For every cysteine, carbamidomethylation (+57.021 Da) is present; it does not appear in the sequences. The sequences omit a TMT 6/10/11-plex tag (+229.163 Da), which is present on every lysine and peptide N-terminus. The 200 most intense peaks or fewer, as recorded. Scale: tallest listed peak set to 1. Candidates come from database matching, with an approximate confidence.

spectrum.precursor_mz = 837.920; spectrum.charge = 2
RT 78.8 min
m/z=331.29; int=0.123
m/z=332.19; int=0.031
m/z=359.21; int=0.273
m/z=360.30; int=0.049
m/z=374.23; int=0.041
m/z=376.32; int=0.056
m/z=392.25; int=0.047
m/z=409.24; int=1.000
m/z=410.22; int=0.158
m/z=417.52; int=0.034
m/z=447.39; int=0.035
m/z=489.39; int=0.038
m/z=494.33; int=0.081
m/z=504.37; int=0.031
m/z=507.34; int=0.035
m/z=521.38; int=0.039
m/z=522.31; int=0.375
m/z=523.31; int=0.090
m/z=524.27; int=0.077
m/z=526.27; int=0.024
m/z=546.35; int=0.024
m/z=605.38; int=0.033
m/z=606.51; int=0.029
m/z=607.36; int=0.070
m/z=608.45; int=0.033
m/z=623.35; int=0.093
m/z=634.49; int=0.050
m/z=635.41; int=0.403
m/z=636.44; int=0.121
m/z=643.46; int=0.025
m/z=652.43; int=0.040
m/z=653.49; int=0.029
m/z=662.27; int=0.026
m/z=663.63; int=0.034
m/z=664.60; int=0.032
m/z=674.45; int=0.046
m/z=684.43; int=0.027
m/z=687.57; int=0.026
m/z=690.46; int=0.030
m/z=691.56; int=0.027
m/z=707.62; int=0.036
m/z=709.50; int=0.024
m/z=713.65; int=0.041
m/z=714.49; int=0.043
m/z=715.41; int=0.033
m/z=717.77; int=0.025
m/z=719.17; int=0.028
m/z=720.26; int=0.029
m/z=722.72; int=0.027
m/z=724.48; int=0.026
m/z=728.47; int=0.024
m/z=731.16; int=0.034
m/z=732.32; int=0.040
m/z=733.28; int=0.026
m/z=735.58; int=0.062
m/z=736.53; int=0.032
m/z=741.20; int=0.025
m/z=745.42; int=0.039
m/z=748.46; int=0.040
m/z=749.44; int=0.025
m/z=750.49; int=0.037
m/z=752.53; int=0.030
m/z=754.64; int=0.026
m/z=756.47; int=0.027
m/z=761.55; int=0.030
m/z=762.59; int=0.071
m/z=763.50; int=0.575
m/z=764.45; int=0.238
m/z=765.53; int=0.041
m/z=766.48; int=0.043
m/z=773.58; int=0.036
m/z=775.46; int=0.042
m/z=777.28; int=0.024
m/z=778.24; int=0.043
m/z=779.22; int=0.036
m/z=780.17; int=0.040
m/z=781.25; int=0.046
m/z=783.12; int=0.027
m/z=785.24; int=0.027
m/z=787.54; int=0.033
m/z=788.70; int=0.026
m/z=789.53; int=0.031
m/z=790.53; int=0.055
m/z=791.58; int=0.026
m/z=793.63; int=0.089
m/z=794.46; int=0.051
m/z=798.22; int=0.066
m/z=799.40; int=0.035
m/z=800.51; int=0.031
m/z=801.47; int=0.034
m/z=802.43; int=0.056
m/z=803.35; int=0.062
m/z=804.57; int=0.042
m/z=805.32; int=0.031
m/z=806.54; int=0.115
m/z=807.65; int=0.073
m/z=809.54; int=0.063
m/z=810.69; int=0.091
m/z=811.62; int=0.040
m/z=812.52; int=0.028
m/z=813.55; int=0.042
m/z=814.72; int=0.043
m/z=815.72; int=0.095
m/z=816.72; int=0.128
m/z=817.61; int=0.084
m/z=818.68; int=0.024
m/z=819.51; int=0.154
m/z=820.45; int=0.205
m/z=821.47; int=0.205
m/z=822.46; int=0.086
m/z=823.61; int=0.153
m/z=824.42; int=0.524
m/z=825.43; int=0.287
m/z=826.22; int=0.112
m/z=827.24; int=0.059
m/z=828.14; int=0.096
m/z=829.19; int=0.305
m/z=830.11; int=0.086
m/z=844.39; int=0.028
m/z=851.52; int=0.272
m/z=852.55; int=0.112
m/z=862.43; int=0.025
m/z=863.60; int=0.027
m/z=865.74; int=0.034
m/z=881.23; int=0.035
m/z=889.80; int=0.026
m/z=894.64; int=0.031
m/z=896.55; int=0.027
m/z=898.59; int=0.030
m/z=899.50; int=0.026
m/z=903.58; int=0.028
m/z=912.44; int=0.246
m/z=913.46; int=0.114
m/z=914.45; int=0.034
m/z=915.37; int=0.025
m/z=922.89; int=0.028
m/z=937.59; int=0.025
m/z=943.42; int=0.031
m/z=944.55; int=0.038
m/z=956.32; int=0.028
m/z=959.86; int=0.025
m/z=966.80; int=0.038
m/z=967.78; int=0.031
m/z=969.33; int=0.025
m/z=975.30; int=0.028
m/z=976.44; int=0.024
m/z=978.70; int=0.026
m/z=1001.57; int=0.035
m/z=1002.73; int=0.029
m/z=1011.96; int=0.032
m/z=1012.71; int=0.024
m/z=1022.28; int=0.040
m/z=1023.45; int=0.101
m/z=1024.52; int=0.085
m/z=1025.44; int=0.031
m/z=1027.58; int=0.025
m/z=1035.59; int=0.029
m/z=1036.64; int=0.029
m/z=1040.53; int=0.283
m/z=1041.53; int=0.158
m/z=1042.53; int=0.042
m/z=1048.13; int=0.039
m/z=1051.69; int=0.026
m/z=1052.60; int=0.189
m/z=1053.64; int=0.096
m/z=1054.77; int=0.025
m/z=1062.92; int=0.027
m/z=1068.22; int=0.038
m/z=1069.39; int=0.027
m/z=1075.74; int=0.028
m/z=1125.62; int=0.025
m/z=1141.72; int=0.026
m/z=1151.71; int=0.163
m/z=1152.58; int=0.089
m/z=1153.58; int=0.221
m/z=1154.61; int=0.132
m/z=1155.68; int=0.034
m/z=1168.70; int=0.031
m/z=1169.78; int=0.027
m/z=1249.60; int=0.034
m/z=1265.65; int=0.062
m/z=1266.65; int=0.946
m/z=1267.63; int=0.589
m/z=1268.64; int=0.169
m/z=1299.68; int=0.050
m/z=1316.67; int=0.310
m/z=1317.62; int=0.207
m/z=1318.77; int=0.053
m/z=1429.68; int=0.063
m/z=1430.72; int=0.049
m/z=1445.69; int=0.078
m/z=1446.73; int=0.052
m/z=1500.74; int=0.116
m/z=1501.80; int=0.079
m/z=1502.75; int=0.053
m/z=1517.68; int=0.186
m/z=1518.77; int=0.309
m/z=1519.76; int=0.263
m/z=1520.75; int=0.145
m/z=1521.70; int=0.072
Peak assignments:
409.24 y3
623.35 y5
912.44 y7
1040.53 y8
1153.58 y9
1316.67 y10
359.21 b1
522.31 b2
635.41 b3
763.50 b4
1052.60 b6
1151.71 b7
1266.65 b8
1429.68 b9
1500.74 b10
392.25 y3-NH3
605.38 y5-H2O
824.42 y6-NH3
1023.45 y8-NH3
1299.68 y10-NH3
504.37 b2-H2O
745.42 b4-H2O
1249.60 b8-NH3
331.29 a1
494.33 a2
607.36 a3
806.54 a5
829.19 precursor-H2O 2+
360.30 b1 isotope
410.22 y3 isotope
523.31 b2 isotope
636.44 b3 isotope
764.45 b4 isotope
825.43 y6-NH3 isotope
913.46 y7 isotope
1041.53 y8 isotope
1053.64 b6 isotope
1152.58 b7 isotope
1154.61 y9 isotope
1267.63 b8 isotope
1317.62 y10 isotope
1430.72 b9 isotope
1501.80 b10 isotope
Candidate: EYLQAW[Dioxidation]VDYAR
ID confidence: very likely
Mods: dioxidation on W6
Calculated mass: 1673.8252 Da
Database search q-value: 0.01
Observed mass: 1673.825 Da
Order not fixed by the main ion series: A5-W6

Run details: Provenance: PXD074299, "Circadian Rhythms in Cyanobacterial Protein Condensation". The specimen is from Synechococcus elongatus PCC 7942 = FACHB-805. Sample details: strain: PCC 7942; time: dawn; extract: insoluble pellet fraction. Protein cleavage by trypsin. The measurements used Orbitrap Fusion Lumos as the mass spectrometer and CID for fragmentation. Fragment tolerance: 0.5 m/z.